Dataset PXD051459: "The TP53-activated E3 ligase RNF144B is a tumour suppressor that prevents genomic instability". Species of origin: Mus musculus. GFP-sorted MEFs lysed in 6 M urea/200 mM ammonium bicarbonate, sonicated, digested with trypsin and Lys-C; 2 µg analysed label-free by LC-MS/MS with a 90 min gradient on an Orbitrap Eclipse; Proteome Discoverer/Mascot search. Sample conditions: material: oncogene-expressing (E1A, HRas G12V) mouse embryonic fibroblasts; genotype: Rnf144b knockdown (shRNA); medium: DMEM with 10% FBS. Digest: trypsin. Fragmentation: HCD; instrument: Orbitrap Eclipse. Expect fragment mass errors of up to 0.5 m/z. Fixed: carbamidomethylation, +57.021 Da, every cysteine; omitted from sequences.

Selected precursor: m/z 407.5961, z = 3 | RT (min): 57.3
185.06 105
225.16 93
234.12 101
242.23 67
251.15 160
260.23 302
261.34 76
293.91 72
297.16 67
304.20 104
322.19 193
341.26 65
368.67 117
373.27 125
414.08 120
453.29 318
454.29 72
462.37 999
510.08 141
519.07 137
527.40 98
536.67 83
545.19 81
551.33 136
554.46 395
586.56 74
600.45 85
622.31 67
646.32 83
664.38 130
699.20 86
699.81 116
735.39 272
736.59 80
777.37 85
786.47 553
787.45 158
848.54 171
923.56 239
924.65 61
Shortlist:
  IAIHSVNLLLK | 99%
Mass error: +1.0 ppm; Backbone bonds with an ion: 8 of 10; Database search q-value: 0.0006; Source protein: Intermembrane lipid transfer protein VPS13C (Vps13c, Q8BX70); Location: 3351-3361; Peptide ends: one end was not made by the enzyme; Residues the ladder does not order: S5-V6, L10-K11
Peak labels: 260.23 y2 | 373.27 y3 | 600.45 y5 | 786.47 y7 | 923.56 y8 | 462.37 y8++ | 519.07 y9++ | 554.46 y10++ | 185.06 b2 | 735.39 b7 | 368.67 b7++ | 848.54 b8 | 242.23 y2-H2O | 341.26 y6-H2O++ | 453.29 y8-H2O++ | 787.45 y7 13C | 924.65 y8 13C